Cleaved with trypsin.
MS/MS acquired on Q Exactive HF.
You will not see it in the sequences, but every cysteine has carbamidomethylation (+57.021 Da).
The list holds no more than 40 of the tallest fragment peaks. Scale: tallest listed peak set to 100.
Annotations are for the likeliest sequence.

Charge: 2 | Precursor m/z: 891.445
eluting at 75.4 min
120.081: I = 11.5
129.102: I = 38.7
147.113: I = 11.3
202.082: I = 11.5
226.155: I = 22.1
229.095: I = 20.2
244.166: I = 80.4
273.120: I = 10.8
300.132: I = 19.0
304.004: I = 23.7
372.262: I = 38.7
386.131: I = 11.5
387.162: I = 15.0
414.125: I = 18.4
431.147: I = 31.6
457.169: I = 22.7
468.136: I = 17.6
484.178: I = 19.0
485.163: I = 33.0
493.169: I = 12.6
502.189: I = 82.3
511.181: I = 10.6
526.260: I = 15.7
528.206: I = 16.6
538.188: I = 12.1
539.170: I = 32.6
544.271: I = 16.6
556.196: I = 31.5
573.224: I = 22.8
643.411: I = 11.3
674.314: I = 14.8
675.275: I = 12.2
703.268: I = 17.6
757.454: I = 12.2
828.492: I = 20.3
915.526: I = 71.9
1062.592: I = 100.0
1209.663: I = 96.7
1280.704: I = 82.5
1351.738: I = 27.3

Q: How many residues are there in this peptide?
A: It contains 17 residues.

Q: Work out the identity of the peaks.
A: 147.113 y1 | 244.166 y2 | 372.262 y3 | 643.411 y6 | 757.454 y7 | 828.492 y8 | 915.526 y9 | 1062.592 y10 | 1209.663 y11 | 1280.704 y12 | 1351.738 y13 | 431.147 b4 | 502.189 b5 | 573.224 b6 | 129.102 y1-H2O | 226.155 y2-H2O | 414.125 b4-NH3 | 484.178 b5-H2O | 485.163 b5-NH3 | 556.196 b6-NH3 | 703.268 b7-NH3 | 202.082 internal-SN | 273.120 internal-SAN | 300.132 internal-NNA | 387.162 internal-SNNA | 120.081 immonium F

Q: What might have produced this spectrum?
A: DSNNAAFFSANSALKPK
ID confidence: 99%
Lower-ranked matches: none found

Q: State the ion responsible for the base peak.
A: The ion observed at m/z 1062.592 is y10. It represents the last 10 residues (FSANSALKPK), charge 1+.

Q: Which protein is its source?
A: Type VI secretion protein, EvpB/VC_A0108 family (evpB, A0AAI8MPS7), residues 344 to 360.

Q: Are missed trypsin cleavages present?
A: Zero missed sites.